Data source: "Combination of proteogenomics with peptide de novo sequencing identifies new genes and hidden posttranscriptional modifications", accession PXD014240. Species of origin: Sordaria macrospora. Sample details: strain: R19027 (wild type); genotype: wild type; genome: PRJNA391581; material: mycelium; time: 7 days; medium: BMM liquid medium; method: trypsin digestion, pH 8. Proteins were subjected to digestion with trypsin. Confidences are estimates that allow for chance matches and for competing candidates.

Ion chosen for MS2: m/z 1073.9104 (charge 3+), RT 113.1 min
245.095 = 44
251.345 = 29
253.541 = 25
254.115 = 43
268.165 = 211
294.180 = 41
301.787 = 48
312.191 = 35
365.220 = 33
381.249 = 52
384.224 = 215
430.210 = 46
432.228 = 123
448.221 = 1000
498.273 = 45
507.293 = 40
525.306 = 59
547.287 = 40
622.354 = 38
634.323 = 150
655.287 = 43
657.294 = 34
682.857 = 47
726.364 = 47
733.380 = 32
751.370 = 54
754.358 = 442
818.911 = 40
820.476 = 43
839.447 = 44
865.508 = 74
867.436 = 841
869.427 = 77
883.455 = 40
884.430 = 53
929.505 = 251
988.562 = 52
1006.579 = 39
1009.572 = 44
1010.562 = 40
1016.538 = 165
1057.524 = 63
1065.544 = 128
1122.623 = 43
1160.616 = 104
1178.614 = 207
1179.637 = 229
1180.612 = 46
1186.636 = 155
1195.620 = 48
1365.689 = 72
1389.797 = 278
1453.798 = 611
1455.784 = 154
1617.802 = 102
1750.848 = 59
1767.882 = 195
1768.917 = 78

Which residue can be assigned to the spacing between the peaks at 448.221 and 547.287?
The gap comes to 99.066. The residue that fits is valine (V), residue mass 99.068.

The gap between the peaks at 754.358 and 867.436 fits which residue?
The gap comes to 113.078. The residue that fits is leucine or isoleucine (L/I), residue mass 113.084.

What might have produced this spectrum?
HSLDAMVLPTLWSTTLPAVLGSPVVSVPM[Oxidation]GK, near certain

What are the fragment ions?
int(PM[Oxidation]) 245.10, int(PAV) 268.17, int(LPT-H2O) 294.18, int(LPT) 312.19, int(LPAV) 381.25, y4-CH4SO 384.22, y4-H2O 430.21, y4 448.22, y5 547.29, y6 634.32, b6 655.29, b12++ 682.86, b13++ 726.36, y7 733.38, b7 754.36, y9-CH4SO 865.51, b8 867.44, y9 929.51, y10 1016.54, b10 1065.54, b11-H2O 1160.62, b11 1178.61, y12 1186.64, y15-CH4SO 1389.80, y15 1453.80

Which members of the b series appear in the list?
b6, b7, b8, b10, b11, b12 and b13.

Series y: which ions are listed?
y4, y5, y6, y7, y9, y10, y12 and y15.